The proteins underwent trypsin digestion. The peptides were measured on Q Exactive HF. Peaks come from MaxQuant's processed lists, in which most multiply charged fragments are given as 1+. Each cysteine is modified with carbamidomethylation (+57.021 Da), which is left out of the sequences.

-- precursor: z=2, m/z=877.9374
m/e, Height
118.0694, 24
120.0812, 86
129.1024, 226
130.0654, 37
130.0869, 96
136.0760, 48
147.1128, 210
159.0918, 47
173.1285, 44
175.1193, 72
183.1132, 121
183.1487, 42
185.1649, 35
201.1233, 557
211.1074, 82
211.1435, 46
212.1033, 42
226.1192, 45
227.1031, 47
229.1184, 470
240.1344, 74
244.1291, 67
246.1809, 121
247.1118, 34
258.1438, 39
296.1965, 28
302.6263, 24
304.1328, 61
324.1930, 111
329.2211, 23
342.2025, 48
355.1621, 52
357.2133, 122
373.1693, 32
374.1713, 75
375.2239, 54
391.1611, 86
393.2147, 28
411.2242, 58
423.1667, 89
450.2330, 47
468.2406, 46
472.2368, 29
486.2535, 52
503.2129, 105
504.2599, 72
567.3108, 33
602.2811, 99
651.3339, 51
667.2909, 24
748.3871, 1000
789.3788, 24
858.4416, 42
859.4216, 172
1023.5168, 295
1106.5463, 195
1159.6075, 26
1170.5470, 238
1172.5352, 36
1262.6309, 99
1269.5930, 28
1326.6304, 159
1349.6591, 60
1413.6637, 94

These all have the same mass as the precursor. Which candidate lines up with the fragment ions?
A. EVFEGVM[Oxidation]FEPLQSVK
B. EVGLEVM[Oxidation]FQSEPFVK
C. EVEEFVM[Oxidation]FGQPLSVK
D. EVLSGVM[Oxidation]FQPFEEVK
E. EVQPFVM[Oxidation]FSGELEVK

D, i.e. EVLSGVM[Oxidation]FQPFEEVK. Count of matched b and y ions: 3 for A, 3 for B, 3 for C, 13 for D and 5 for E.

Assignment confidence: very strong
Peak annotations: imm(F) = 120.0812, y1-H2O = 129.1024, y1-NH3 = 130.0869, y1 = 147.1128, a2 = 201.1233, b2-H2O = 211.1074, int QP = 226.1192, b2 = 229.1184, int LSG-H2O = 240.1344, int SGV = 244.1291, y2 = 246.1809, int VM[Oxidation] = 247.1118, int LSG = 258.1438, int GVM[Oxidation] = 304.1328, b3-H2O = 324.1930, b3 = 342.2025, y3-H2O = 357.2133, int PFE = 374.1713, y3 = 375.2239, int SGVM[Oxidation] = 391.1611, b4-H2O = 411.2242, int M[Oxidation]FQ = 423.1667, b5-H2O = 468.2406, b5 = 486.2535, int PFEE = 503.2129, y4 = 504.2599, b6-H2O = 567.3108, int PFEEV = 602.2811, y5 = 651.3339, y6 = 748.3871, y7-H2O = 858.4416, y7-NH3 = 859.4216, y8 = 1023.5168, y9-CH4SO = 1106.5463, y9 = 1170.5470, y11 = 1326.6304, y12 = 1413.6637